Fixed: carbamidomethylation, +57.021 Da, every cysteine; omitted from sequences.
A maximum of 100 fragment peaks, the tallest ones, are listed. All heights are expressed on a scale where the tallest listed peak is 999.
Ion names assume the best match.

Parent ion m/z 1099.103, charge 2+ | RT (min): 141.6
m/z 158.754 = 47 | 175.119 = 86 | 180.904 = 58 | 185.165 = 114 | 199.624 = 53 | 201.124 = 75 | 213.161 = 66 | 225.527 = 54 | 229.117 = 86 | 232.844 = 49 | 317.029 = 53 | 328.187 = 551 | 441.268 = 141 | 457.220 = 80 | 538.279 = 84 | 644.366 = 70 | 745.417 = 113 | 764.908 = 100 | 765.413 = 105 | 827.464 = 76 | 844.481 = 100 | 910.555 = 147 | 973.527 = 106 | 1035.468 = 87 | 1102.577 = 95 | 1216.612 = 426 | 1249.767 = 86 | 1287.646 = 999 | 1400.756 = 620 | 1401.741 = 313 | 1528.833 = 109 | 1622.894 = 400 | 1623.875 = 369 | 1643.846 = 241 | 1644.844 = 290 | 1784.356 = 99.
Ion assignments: y1 at 175.12; y5 at 644.37; y6 at 745.42; y7 at 844.48; y8 at 973.53; y9 at 1102.58; y10 at 1216.61; y11 at 1287.65; y12 at 1400.76; y13 at 1528.83; y13++ at 764.91; y14 at 1643.85; b2 at 213.16; b3 at 328.19; b4 at 441.27; b8 at 910.56; y7-NH3 at 827.46; a2 at 185.17; int(VT) at 201.12; int(DL) at 229.12; y13++ iso1 at 765.41; y14 iso1 at 1644.84
Assignment: LVDLLDKIANEEVTNELLR - firm
Molecular formula: C96H165N25O33 | Monoisotopic mass: 2196.2002 Da | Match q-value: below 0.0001 | Protein's organism: Mytilus edulis | Measured neutral mass: 2196.191 Da | Order not shown by the fragments: L1-V2, N15-L18

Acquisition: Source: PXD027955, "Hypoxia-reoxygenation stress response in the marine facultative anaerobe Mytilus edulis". Sampled organism(s): Mytilus edulis. Recorded for this sample: material: digestive gland mitochondria; extract: phosphoprotein enrichment; treatment: hypoxia-reoxygenation (10 min anoxia, 15 min reoxygenation). Proteolysis was carried out with trypsin. Data acquired on Q Exactive.